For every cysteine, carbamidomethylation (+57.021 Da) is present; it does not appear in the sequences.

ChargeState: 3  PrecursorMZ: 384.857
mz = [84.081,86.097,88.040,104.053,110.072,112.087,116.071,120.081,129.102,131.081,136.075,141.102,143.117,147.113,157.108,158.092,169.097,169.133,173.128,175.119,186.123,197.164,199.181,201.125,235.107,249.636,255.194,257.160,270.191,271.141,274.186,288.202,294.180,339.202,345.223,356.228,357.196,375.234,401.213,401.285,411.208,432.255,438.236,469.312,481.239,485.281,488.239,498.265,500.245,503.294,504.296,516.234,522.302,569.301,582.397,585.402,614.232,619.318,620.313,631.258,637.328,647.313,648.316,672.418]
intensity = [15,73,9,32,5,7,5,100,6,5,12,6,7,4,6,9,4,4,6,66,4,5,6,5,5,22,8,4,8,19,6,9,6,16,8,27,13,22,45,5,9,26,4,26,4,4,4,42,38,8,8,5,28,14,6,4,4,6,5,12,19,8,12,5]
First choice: RNNMDFSIR (0.99)
PTMs: none
Elemental formula: C47H77N17O15S
Calculated mass: 1151.5506 Da
Backbone bonds with an ion: 5 of 8
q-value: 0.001
Assigned peaks: 120.081: imm. F | 86.097: imm. L/I | 175.119: y1 | 104.053: imm. M | 522.302: y4 | 375.234: y3 | 637.328: y5 | 357.196: a3 | 631.258: b5 | 288.202: y2 | 158.092: y1-NH3 | 88.040: imm. D | 504.296: y4-H2O | 270.191: y2-H2O | 112.087: imm. R-NH3 | 619.318: y5-H2O | 173.128: SI-CO internal | 157.108: y1-H2O | 516.234: b4 | 235.107: FS internal | 201.125: SI internal | 488.239: a4 | 614.232: b5-NH3

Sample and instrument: Sample: Mus musculus. Recorded for this sample: genotype: wild type. Proteins were proteolysed with trypsin. Fragmentation by HCD; spectra measured on Q Exactive Plus.